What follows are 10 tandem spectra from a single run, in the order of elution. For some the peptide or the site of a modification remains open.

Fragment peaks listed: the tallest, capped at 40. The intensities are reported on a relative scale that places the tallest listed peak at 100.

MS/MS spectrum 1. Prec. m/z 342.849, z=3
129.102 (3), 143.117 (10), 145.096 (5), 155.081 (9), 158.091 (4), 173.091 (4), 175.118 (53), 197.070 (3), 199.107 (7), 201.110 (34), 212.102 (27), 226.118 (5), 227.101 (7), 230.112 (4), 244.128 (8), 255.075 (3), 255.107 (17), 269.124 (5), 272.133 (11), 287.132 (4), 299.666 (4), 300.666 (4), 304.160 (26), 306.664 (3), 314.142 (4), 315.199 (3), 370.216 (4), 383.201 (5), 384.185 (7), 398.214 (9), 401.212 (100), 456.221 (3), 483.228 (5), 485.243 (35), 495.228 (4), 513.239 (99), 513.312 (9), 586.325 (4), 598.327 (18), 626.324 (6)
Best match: DRPSGIPER
Confidence: 0.99
Alternatives: -
Assignments:
175.12	y1+
304.16	y2+
401.21	y3+
201.11	y3++
272.13	b2+
456.22	b4+
513.24	b5+
626.32	b6+
158.09	y1-NH3+
287.13	y2-NH3+
383.20	y3-H2O+
384.19	y3-NH3+
255.11	b2-NH3+
495.23	b5-H2O+
485.24	a5+
598.33	a6+
199.11	int. PE-CO
227.10	int. PE
398.21	int. RPSG

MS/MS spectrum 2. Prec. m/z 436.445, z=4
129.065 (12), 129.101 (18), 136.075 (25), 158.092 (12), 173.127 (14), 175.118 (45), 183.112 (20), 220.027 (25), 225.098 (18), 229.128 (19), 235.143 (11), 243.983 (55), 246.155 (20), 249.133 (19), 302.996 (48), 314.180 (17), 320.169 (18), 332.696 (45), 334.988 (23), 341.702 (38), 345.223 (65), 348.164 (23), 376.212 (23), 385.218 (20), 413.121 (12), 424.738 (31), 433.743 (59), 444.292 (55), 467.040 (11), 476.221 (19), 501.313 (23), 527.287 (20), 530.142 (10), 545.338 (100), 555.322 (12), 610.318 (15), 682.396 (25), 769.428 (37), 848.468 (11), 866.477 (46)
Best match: DC[+57.0215]HLAQVPSHTVVAR + an iron(III) ion in place of three protons (+52.911 Da) (site open)
Confidence: 0.90
Alternatives: -
Assignments:
175.12	y1+
246.16	y2+
345.22	y3+
444.29	y4+
545.34	y5+
682.40	y6+
341.70	y6++
769.43	y7+
385.22	y7++
866.48	y8+
433.74	y8++
158.09	y1-NH3+
229.13	y2-NH3+
332.70	y6-H2O++
376.21	y7-H2O++
848.47	y8-H2O+
424.74	y8-H2O++
225.10	int. SH

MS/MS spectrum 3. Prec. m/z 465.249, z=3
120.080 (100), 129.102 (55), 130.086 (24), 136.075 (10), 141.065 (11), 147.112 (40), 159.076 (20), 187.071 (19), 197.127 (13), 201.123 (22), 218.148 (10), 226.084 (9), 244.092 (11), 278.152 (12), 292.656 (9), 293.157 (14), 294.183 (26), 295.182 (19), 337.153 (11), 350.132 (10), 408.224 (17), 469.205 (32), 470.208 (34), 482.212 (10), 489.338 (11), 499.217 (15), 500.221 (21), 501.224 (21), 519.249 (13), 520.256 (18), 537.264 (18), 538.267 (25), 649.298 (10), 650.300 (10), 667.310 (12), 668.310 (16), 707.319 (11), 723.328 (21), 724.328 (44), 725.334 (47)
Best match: TNAENEFVTIKK
Confidence: 0.55
Alternatives: -
Assignments:
147.11	y1+
489.34	y4+
129.10	y1-H2O+
130.09	y1-NH3+
120.08	imm(F)

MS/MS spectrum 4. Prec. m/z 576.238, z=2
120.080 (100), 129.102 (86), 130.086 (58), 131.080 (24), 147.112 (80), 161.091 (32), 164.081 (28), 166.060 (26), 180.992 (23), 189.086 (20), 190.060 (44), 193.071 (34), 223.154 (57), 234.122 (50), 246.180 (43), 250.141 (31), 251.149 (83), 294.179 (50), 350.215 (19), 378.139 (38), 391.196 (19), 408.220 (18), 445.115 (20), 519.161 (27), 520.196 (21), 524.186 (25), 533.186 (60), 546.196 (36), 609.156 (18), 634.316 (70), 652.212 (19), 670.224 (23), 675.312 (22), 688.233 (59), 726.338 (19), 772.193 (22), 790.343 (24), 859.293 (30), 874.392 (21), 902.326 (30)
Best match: LHVDPENFK and an iron(III) ion in place of three protons (+52.911 Da), position not fixed by the fragments
Confidence: 0.90
Alternatives: -
Assignments:
147.11	y1+
294.18	y2+
408.22	y3+
634.32	y5+
251.15	b2+
350.22	b3+
129.10	y1-H2O+
130.09	y1-NH3+
391.20	y3-NH3+
223.15	a2+
120.08	imm(F)

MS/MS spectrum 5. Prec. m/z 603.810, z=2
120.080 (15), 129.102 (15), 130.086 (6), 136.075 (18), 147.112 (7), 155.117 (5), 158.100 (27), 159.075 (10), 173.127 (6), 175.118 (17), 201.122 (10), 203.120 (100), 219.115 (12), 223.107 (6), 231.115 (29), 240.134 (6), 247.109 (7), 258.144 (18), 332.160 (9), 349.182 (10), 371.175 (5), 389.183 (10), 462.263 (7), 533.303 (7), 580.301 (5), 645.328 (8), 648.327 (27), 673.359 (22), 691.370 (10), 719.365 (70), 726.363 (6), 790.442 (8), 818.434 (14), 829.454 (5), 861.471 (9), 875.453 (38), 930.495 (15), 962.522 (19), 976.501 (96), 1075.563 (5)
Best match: MVTGVAS[+27.9949]ALSSR
Confidence: 0.90
Alternatives: -
Assignments:
175.12	y1+
349.18	y3+
462.26	y4+
533.30	y5+
648.33	y6+
719.37	y7+
818.43	y8+
875.45	y9+
976.50	y10+
1075.56	y11+
231.12	b2+
332.16	b3+
389.18	b4+
371.18	b4-H2O+
203.12	a2+
159.08	int. TG
173.13	int. VT-CO
201.12	int. VT
240.13	int. VTG-H2O
258.14	int. VTG

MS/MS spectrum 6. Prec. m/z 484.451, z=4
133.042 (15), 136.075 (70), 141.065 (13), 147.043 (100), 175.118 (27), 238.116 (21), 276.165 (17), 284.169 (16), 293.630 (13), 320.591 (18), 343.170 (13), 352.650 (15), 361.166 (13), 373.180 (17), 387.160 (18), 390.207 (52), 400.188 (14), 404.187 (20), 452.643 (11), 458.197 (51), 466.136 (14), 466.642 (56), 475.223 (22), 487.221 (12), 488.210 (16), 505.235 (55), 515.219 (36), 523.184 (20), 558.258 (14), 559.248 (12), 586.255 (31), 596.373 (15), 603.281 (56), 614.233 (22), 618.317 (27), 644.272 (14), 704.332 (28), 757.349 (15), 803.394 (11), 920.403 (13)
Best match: ADRDQYELLC[+57.0215]LDNTR with an iron(III) ion in place of three protons (+52.911 Da) (unlocalised)
Confidence: 0.90
Alternatives: -
Assignments:
175.12	y1+
276.17	y2+
390.21	y3+
505.24	y4+
618.32	y5+
343.17	b3+
458.20	b4+
586.26	b5+
293.63	b5++
466.14	b7++
373.18	y3-NH3+
487.22	y4-H2O+
488.21	y4-NH3+
558.26	a5+
387.16	int. DRD
400.19	int. RDQ
515.22	int. DRDQ
133.04	imm(C(cam))
136.08	imm(Y)

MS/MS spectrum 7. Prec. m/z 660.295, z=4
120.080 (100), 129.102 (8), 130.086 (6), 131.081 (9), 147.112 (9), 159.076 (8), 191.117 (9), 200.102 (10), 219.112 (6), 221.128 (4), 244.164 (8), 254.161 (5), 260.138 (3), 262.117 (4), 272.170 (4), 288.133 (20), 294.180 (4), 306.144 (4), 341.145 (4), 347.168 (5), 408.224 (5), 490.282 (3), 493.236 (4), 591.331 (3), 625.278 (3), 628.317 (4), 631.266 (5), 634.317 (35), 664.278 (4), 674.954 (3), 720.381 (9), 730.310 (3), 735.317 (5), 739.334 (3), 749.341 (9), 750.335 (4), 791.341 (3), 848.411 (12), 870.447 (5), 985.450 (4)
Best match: GTFAQLSELHC[+57.0215]DKLHVDPENFK + an iron(III) ion in place of three protons (+52.911 Da) (site open)
Confidence: 0.40
Alternatives: -
Assignments:
147.11	y1+
294.18	y2+
408.22	y3+
634.32	y5+
749.34	y6+
848.41	y7+
493.24	y8++
159.08	b2+
306.14	b3+
129.10	y1-H2O+
130.09	y1-NH3+
288.13	b3-H2O+
131.08	a2+
191.12	int. FA-CO
200.10	int. AQ
219.11	int. FA
262.12	int. NF
341.15	int. PEN
347.17	int. FAQ
120.08	imm(F)

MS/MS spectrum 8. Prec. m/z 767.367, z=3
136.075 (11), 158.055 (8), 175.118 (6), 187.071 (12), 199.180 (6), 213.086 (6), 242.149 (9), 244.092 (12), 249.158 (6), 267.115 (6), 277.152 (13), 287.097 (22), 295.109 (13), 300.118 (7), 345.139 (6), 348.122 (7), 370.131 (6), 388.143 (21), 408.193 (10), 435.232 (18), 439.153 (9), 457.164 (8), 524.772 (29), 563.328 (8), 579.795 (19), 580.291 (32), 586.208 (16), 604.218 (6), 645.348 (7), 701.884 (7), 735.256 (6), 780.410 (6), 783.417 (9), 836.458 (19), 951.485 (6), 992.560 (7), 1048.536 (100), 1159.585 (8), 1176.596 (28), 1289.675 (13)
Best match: [+43.0058]-GGETSEMYLIQPDSSVKPYR
Confidence: 0.90
Alternatives: -
Assignments:
175.12	y1+
435.23	y3+
563.33	y4+
836.46	y7+
951.49	y8+
1048.54	y9+
524.77	y9++
1176.60	y10+
1289.68	y11+
645.35	y11++
701.88	y12++
783.42	y13++
158.06	b2+
287.10	b3+
388.14	b4+
604.22	b6+
735.26	b7+
579.80	y10-H2O++
580.29	y10-NH3++
370.13	b4-H2O+
457.16	b5-H2O+
586.21	b6-H2O+
187.07	int. GE
213.09	int. PD
242.15	int. IQ
249.16	int. YL-CO
267.12	int. MY-CO
277.15	int. YL
295.11	int. MY
300.12	int. PDS
348.12	int. SEM
408.19	int. MYL
136.08	imm(Y)

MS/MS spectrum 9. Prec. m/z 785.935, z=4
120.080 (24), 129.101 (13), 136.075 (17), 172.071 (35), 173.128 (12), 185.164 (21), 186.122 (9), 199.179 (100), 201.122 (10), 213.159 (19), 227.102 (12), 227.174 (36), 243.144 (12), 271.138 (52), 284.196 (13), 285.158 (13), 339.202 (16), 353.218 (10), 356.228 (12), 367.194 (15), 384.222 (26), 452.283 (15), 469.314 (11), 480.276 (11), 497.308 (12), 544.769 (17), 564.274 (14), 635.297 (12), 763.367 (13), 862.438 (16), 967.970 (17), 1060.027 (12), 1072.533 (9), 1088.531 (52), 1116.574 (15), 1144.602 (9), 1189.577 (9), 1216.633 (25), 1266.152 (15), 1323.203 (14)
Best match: LLGNVLVTVLAIHFGKEFTPEVQASW[+15.9949]QK
Confidence: 0.40
Alternatives: -
Assignments:
564.27	y4+
763.37	y6+
862.44	y7+
1088.53	y9+
544.77	y9++
1189.58	y10+
967.97	y16++
1060.03	y18++
1116.57	y19++
1216.63	y21++
1266.15	y22++
227.17	b2+
284.20	b3+
497.31	b5+
129.10	y1-H2O+
480.28	b5-NH3+
199.18	a2+
469.31	a5+
172.07	int. GN
173.13	int. VT-CO
185.16	int. VL-CO
186.12	int. GK
201.12	int. VT
213.16	int. VL
227.10	int. PE
271.14	int. GNV
384.22	int. LGNV
120.08	imm(F)

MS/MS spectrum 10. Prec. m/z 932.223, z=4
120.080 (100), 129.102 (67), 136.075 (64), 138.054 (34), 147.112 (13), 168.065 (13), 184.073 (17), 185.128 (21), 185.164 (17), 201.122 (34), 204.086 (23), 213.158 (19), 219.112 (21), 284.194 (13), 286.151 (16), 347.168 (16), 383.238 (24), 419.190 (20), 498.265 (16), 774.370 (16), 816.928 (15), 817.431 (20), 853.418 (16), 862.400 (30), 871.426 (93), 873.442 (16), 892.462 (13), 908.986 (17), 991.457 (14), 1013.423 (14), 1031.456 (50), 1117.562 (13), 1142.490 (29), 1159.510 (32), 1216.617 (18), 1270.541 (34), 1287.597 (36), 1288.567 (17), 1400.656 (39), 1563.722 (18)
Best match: FK[+27.9949]DLGEENFKALVLIAFAQYLQQC[+57.0215]PFEDHVK
Confidence: 0.20
Alternatives: [+27.9949]-FKDLGEENFKALVLIAFAQYLQQC[+57.0215]PFEDHVK - 0.20
These differ only in where the modification sits.
Assignments (first sequence):
147.11	y1+
383.24	y3+
498.27	y4+
774.37	y6+
871.43	y7+
1031.46	y8+
1159.51	y9+
1400.66	y11+
1563.72	y12+
419.19	b3+
816.93	b14++
908.99	b16++
129.10	y1-H2O+
853.42	y7-H2O+
1142.49	y9-NH3+
1270.54	y10-NH3+
286.15	b2-H2O+
185.13	int. AL
185.16	int. LV-CO
213.16	int. LV
219.11	int. AF
284.19	int. ALV
347.17	int. FAQ
120.08	imm(F)
136.08	imm(Y)
817.43	b14++ iso1

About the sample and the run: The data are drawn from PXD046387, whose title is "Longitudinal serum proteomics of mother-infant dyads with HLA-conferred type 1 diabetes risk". Sample from Homo sapiens. The protease here was trypsin. Fragment spectra were generated by HCD and measured on Q Exactive HF.